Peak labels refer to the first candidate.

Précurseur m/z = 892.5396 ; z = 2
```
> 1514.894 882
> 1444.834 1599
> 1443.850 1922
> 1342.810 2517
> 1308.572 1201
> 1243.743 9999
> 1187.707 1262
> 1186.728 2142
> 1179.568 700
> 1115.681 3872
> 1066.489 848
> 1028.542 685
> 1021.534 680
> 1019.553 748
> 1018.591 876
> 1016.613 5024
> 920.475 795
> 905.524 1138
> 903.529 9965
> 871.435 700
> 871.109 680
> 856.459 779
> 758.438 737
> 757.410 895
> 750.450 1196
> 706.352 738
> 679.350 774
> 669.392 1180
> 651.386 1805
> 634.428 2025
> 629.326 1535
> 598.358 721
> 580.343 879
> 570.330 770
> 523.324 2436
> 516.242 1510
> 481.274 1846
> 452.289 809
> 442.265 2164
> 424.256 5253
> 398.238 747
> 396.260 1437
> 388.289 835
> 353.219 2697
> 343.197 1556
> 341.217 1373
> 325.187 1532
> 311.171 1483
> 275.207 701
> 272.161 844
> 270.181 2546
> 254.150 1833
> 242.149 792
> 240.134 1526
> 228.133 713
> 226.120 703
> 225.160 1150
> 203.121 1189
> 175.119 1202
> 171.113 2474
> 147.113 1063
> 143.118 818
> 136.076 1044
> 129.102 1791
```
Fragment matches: y1 +K 147.113, y2 +K 275.207, y3 +I 388.289, y5 +FV 634.428, y8 +PGD 903.529, y9 +L 1016.613, y10 +V 1115.681, y11 +A 1186.728, y12 +G 1243.743, y13 +V 1342.810, y14 +T 1443.850, y15 +A 1514.894, b2 +VA 171.113, b3 +V 270.181, b4 +A 341.217, b5 +T 442.265, b7 +VG 598.358, b8 +A 669.392, y1-H2O 129.102, b5-H2O 424.256, b6-H2O 523.324, b7-H2O 580.343, b8-H2O 651.386, b9-H2O 750.450, a2 143.118, VGA internal 228.133, AVA internal 242.149, VAT-H2O internal 254.150, VAT internal 272.161, AVAT internal 343.197, PGDFV internal 516.242, PGDFVI internal 629.326
Peptide matches:
* VAVATVGAVLPGDFVIKK - very strong
Error: +2.2 ppm; Matched intensity: 69%; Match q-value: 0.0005; Order not shown by the fragments: V1-A2, P11-D13, F14-V15

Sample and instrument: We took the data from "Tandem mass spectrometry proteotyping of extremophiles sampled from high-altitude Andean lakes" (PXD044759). Recorded for this sample: organism: unclassified Chromatiaceae bacterium; strain: isolate SS13; material: cells. The proteins underwent trypsin digestion. Tandem mass spectra were obtained on Q Exactive HF.